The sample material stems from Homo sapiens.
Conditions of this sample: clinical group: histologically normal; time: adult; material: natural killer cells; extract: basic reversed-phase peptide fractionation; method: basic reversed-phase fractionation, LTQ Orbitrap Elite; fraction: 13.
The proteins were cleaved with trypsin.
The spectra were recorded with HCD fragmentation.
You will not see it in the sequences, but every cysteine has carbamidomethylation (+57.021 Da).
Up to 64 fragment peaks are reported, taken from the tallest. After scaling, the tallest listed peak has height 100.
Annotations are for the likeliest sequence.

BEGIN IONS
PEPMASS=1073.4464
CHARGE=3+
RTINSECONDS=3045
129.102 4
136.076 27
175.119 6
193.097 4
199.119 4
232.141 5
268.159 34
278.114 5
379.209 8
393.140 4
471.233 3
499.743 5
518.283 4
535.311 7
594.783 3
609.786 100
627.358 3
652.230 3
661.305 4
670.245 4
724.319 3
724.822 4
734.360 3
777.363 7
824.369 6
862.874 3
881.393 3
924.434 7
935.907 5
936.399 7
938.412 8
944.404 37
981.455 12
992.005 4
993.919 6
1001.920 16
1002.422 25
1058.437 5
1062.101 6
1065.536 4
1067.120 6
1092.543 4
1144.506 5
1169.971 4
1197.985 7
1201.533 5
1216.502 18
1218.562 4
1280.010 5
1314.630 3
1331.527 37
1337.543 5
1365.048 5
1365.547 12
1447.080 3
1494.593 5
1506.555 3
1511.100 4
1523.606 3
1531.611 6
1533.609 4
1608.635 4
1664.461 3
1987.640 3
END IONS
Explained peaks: 136.076 = immonium Y | 175.119 = y1 | 199.119 = b1 | 232.141 = y2 | 268.159 = y4^2 | 278.114 = internal YN | 379.209 = y3 | 393.140 = internal YND | 471.233 = y8^2 | 499.743 = y9^2 | 518.283 = y4-NH3 | 535.311 = y4 | 609.786 = y11^2 | 661.305 = b7 | 724.319 = y13^2 | 724.822 = y13^2 iso1 | 777.363 = y7-NH3 | 824.369 = b8 | 862.874 = y16^2 | 881.393 = b9 | 924.434 = y8-NH3 | 938.412 = b10 | 944.404 = y17^2 | 981.455 = y9-NH3 | 1001.920 = y18^2 | 1002.422 = y18^2 iso1 | 1197.985 = y22^2 | 1201.533 = y11-NH3 | 1216.502 = b12 | 1218.562 = y11 | 1331.527 = b13 | 1365.048 = y26^2 | 1365.547 = y26^2 iso1 | 1494.593 = b14 | 1533.609 = b15-H2O | 1608.635 = b16
Ranked matches: {"(+42.01)-RGAYGGGYGGYDDYGGYNDGYGFGSDRFGR": "99%"}
Modifications: acetylation on the N-terminus
Calculated monoisotopic mass: 3217.3187 Da
Backbone bonds with an ion: 18 of 29
From protein: Heterogeneous nuclear ribonucleoprotein H2 (HNRNPH2, P55795)
Residues: 233-262